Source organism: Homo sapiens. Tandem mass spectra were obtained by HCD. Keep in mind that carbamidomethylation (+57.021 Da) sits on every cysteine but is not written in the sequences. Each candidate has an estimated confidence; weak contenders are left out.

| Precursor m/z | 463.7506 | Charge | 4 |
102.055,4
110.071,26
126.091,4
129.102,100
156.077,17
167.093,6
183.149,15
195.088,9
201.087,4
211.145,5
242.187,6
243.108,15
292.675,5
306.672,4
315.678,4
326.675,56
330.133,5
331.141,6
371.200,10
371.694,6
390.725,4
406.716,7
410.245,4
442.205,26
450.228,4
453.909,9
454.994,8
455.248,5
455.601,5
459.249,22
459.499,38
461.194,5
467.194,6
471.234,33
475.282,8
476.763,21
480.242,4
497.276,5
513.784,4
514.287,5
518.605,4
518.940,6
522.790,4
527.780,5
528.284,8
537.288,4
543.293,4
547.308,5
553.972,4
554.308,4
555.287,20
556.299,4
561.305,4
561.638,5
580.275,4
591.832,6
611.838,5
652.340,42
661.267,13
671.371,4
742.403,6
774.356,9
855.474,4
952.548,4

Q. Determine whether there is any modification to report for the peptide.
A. Yes, record acetylation on the N-terminus.

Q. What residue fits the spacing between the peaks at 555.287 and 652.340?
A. The gap equals 97.053 and corresponds to proline (P), which has a residue mass of 97.053.

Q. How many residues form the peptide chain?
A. It has 16 residues.

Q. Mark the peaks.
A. imm(E) = 102.055, imm(H) = 110.071, y(1) = 156.077, int. GH-CO = 167.093, int. PL-CO = 183.149, int. GH = 195.088, int. EA = 201.087, int. PL = 211.145, int. IK = 242.187, y(2) = 243.108, b(5)-H2O 2+ = 306.672, b(5) 2+ = 315.678, y(6) 2+ = 326.675, int. EAE = 330.133, b(6)-H2O 2+ = 371.200, y(7) 2+ = 390.725, b(7)-H2O 2+ = 406.716, y(4) = 442.205, y(12) 3+ = 453.909, precursor-H2O 4+ = 459.249, precursor-NH3 4+ = 459.499, int. GHHE = 461.194, b(8)-H2O 2+ = 471.234, b(4)-H2O = 475.282, b(8) 2+ = 480.242, int. PLAQS = 497.276, y(14) 3+ = 518.605, y(14) 3+ M+1 = 518.940, b(9)-H2O 2+ = 527.780, y(5)-H2O = 537.288, y(10) 2+ = 547.308, y(5) = 555.287, y(15) 3+ = 561.305, y(15) 3+ M+1 = 561.638, b(10)-H2O 2+ = 591.832, y(6) = 652.340

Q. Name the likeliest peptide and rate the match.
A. (ac)-KKGHHEAEIKPLAQSH
Est. probability: 90%
Competing matches: KK(ac)GHHEAEIKPLAQSH (5%)
The peaks do not settle the modification site.